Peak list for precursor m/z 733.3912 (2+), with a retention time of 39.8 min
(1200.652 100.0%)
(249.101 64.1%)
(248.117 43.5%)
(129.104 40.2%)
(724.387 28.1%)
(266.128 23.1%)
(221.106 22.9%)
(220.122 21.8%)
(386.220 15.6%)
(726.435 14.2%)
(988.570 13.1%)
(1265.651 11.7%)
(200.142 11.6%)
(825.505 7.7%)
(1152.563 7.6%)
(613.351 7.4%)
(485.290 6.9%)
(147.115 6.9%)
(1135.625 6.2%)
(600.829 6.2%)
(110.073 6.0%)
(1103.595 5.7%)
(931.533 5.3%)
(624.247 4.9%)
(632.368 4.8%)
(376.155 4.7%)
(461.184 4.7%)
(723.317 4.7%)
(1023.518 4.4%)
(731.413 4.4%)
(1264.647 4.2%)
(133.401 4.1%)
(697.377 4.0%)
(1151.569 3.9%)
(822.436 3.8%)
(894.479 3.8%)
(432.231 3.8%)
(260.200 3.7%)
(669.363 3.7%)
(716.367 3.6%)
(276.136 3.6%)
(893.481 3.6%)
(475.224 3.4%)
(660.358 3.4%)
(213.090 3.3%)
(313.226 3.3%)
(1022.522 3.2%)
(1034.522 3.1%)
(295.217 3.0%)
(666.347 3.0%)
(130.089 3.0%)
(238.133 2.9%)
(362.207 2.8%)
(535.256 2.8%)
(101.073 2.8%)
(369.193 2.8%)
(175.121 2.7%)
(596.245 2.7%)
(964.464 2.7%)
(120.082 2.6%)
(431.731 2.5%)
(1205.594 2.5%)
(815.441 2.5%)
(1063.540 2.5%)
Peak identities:
- y1, 175.121
- y3, 386.220
- y4, 485.290
- y5, 613.351
- y6, 726.435
- y7, 825.505
- y8, 988.570
- y9, 1103.595
- y10, 1200.652
- y10++, 600.829
- y11++, 669.363
- b2, 266.128
- y3-NH3, 369.193
- y11-H2O++, 660.358
- b2-H2O, 248.117
- b2-NH3, 249.101
- b4-NH3, 461.184
- b5-NH3, 624.247
- b6-NH3, 723.317
- b8-NH3, 964.464
- b9-NH3, 1063.540
- a1, 101.073
- a2, 238.133
- prec-H2O++, 724.387
- int. PD, 213.090
- int. PDY, 376.155
- int. PDYV, 475.224
- int. PDYVLQ, 716.367
- Imm-H, 110.073
Top hit: QHPDYVLQVPNR (0.99)
PTMs: none | Matched intensity: 64% | Bonds covered: 10 of 11 | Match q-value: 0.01 | Neutral mass: 1464.768 Da | Stretches of unproven order: P10-N11
Probably mixed in: SDKGFSILQQSQK, 2+, precursor 733.40. Ions: y1 147.115, y3 362.207, b5 535.256, y6 731.413, y8 931.533, y10 1135.625

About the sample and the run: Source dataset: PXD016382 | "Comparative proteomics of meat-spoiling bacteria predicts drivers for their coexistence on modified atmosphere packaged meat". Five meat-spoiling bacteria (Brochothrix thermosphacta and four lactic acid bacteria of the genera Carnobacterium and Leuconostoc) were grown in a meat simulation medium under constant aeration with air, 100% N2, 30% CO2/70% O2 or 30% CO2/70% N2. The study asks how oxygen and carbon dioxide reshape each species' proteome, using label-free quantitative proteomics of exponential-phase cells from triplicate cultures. Sample conditions: material: bacterial cells; medium: meat simulation medium; time: exponential growth phase. Enzyme used for proteolysis: trypsin. How were the spectra acquired? On Q Exactive HF-X, using HCD.